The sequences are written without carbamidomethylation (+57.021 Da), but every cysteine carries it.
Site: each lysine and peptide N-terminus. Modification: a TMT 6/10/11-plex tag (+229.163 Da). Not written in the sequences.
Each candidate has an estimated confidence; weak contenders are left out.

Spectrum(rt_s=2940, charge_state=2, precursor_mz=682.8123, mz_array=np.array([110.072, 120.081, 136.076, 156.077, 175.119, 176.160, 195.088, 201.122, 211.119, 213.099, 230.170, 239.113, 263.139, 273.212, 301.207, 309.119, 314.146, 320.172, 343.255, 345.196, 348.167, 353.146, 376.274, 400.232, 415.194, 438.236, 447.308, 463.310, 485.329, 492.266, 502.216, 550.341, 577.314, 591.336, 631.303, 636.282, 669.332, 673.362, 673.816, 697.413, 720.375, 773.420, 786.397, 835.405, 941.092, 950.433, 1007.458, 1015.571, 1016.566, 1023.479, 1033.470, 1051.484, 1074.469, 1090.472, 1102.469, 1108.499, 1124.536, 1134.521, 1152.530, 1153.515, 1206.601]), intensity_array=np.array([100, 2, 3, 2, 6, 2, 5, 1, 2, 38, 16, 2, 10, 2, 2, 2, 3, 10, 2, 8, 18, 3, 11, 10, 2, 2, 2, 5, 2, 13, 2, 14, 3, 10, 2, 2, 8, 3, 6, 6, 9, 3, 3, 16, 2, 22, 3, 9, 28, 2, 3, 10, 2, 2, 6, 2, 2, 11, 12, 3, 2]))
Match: DFVEDDTTHG (very strong)
Elemental formula: C55[13C]4H86N13[15N]O23
Monoisotopic mass: 1363.6095 Da
Backbone bonds with an ion: 8 of 9
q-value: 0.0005
Protein match: Structural maintenance of chromosomes protein 3 (Smc3, Q9CW03)
Observed mass: 1363.610 Da
Fragment annotation:
mz,ion
110.072,imm(H)
120.081,imm(F)
195.088,y2-H2O
211.119,TH-CO internal
213.099,y2
230.170,tag ion
239.113,TH internal
314.146,y3
345.196,b1
415.194,y4
492.266,b2
591.336,b3
673.816,parent-H2O++
720.375,b4
835.405,b5
950.433,b6
1023.479,a7
1033.470,b7-H2O
1051.484,b7
1124.536,a8
1134.521,b8-H2O
1152.530,b8

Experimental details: Material from Mus musculus was analysed. The study asks how loss of the tRNA-modifying Elongator subunit Elp3 changes the proteome of mouse bone marrow myeloid progenitors. Three pooled control (Elp3fl/fl) and three Elp3-deficient (Elp3fl/fl vav-iCre) samples were labelled with TMT 6-plex, combined and analysed together. The sample: material: bone marrow myeloid progenitor cells (Lineage- Sca1- Kit+); genotypes mixed: control (Elp3 floxed) and Elp3-deficient (Elp3 floxed vav-iCre), 3 each. The protease here was trypsin. Measurements were performed with Q Exactive as the instrument.